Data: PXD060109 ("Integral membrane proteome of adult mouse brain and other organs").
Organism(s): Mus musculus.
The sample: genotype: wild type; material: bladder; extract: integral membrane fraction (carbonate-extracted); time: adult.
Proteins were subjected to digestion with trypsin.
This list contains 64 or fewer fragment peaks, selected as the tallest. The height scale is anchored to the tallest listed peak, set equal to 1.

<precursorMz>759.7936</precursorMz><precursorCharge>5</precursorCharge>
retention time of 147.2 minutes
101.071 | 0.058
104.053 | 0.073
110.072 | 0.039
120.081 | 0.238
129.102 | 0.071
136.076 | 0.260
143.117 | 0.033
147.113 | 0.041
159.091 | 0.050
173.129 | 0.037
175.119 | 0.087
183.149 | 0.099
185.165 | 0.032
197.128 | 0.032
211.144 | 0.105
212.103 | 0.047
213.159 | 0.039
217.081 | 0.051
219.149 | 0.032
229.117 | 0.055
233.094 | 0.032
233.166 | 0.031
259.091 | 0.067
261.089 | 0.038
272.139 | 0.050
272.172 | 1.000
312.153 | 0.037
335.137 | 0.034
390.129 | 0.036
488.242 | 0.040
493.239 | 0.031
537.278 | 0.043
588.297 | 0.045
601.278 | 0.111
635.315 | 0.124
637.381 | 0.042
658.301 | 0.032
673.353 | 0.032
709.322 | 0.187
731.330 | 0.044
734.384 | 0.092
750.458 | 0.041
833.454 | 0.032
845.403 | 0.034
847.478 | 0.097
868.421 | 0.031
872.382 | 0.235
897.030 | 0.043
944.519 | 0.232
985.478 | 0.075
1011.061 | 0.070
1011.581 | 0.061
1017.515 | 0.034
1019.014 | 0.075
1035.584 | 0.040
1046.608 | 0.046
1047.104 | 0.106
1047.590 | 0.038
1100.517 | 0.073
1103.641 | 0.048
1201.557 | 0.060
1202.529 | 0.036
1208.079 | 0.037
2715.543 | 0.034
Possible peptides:
1. H[Carbamidomethyl]TIQGDYIDTMEEIADLVGVRPNILPLVFTDPR (speculative)
2. [Carbamidomethyl]-HTIQGDYIDTMEEIADLVGVRPNILPLVFTDPR (speculative)
3. HTIQGD[Carbamidomethyl]YIDTMEEIADLVGVRPNILPLVFTDPR (speculative)
The fragments leave the site open.
Precursor neutral mass: 3793.932 Da
Matched peaks, assuming the first: immonium Q (101.071), immonium M (104.053), immonium H (110.072), immonium F (120.081), immonium Y (136.076), y1 (175.119), LP-CO internal (183.149), LV-CO internal (185.165), LP internal (211.144), PN internal (212.103), LV internal (213.159), DT internal (217.081), ID internal (229.117), TM internal (233.094), EE internal (259.091), ME internal (261.089), y2 (272.172), y4 (488.242), b8++ (493.239), b4 (537.278), b10++ (601.278), y5 (635.315), PLVFTD internal (673.353), b6 (709.322), b12++ (731.330), y6 (734.384), y7 (847.478), b7 (872.382), y16++ (897.030), y8 (944.519), b8 (985.478), y18++ (1011.061), y19++ (1046.608), y19++ 13C (1047.104), b9 (1100.517), b10 (1201.557)